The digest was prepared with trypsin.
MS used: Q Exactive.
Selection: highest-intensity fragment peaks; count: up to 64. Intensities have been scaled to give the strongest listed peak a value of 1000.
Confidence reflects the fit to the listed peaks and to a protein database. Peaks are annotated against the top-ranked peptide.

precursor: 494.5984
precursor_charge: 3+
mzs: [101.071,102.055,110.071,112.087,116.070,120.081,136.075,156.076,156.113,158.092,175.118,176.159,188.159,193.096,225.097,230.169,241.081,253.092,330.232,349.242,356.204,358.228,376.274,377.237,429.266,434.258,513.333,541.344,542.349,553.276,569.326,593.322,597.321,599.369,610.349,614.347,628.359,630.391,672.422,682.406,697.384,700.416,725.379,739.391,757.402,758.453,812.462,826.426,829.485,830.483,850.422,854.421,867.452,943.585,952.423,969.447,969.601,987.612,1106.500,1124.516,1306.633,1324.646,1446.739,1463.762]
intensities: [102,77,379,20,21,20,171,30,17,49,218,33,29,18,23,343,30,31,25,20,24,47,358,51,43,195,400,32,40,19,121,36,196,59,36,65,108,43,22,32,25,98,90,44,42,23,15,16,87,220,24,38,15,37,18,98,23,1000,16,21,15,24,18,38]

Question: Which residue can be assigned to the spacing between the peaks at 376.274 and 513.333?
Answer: The peaks are 137.059 apart, matching histidine (H) with residue mass 137.059.

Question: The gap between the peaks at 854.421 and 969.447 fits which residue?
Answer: The gap amounts to 115.026; the matching residue is aspartate (D) at residue mass 115.027.

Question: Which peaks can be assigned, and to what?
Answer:
376.274,y1 +K[+229.1629]
513.333,y2 +H
628.359,y3 +D
757.402,y4 +E
553.276,y7^2+ +GYQ
377.237,b1 +[+229.1629]-F
434.258,b2 +G
597.321,b3 +Y
725.379,b4 +Q
854.421,b5 +E
969.447,b6 +D
1106.500,b7 +H
610.349,y3-H2O
739.391,y4-H2O
867.452,y5-H2O
952.423,b6-NH3
349.242,a1
569.326,a3
697.384,a4
826.426,a5
225.097,int DH-CO
253.092,int DH
101.071,imm(Q)
102.055,imm(E)
110.071,imm(H)
120.081,imm(F)
136.075,imm(Y)
230.169,intact tag

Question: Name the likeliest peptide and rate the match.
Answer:
* [+229.1629]-FGYQEDHK[+229.1629] (99%)

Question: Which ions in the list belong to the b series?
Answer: b1, b2, b3, b4, b5, b6 and b7.

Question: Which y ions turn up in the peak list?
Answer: y1, y2, y3, y4 and y7.